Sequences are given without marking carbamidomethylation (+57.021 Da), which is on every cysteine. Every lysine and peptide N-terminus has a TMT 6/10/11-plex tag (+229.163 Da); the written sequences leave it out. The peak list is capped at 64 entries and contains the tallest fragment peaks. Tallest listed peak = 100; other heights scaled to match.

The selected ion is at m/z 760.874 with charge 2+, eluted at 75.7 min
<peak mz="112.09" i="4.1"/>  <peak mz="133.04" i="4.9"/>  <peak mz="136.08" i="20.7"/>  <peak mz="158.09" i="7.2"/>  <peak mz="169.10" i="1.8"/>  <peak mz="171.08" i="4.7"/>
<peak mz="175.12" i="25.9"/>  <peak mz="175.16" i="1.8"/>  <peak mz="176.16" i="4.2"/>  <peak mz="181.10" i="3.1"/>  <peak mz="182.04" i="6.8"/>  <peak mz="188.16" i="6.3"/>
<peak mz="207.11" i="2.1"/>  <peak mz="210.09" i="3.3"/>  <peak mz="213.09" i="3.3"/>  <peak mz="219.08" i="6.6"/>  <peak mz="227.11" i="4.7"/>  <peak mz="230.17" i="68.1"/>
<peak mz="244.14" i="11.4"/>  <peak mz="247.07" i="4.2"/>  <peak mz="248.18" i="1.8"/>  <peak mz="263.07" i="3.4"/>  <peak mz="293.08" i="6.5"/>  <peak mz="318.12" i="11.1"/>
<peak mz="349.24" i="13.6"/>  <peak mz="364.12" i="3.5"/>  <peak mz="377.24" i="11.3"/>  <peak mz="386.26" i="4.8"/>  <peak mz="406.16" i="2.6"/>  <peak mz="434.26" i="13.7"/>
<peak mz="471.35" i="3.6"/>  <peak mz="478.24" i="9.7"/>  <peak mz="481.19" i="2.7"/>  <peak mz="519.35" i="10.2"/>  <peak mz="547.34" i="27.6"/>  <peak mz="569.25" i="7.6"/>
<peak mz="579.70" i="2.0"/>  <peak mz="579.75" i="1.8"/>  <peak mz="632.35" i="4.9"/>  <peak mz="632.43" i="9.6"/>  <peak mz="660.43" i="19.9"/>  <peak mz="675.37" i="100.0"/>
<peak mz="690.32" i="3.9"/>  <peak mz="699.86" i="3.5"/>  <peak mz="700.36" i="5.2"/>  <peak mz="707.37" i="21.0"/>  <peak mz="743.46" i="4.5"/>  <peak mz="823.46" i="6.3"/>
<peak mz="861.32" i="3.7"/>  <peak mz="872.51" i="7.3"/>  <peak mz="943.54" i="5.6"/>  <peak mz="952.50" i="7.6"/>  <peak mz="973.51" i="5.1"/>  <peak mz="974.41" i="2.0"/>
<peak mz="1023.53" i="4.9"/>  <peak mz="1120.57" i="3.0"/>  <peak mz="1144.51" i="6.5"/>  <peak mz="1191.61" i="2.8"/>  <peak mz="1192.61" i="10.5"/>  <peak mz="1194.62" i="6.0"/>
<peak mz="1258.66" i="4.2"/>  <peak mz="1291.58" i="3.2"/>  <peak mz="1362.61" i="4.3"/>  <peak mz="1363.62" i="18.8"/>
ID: FGLIM[Dioxidation]EAYCR
Match confidence: 90%
Mods: dioxidation on M5; Precursor neutral mass: 1519.733 Da; Order not fixed by the main ion series: Y8-C9
Identified fragments:
175.12,y1
569.25,y4
861.32,y6
974.41,y7
1144.51,y9
377.24,b1
434.26,b2
547.34,b3
660.43,b4
823.46,b5
952.50,b6
1023.53,b7
158.09,y1-NH3
318.12,y2-NH3
481.19,y3-NH3
349.24,a1
519.35,a3
632.43,a4
364.12,int M[Dioxidation]EA
406.16,int IM[Dioxidation]E
112.09,immonium R-NH3
133.04,immonium C(cam)
136.08,immonium Y
230.17,intact tag

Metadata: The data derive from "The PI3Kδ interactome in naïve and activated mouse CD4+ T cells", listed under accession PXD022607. Sample organism: Mus musculus. Conditions of this sample: material: CD4+ T cell blasts; extract: streptavidin affinity purification; mixed: p110δ-AviTag vs control pull-down, unstimulated vs TCR-stimulated. The proteins were cleaved with trypsin. Instrument: Q Exactive Plus (fragmentation by HCD).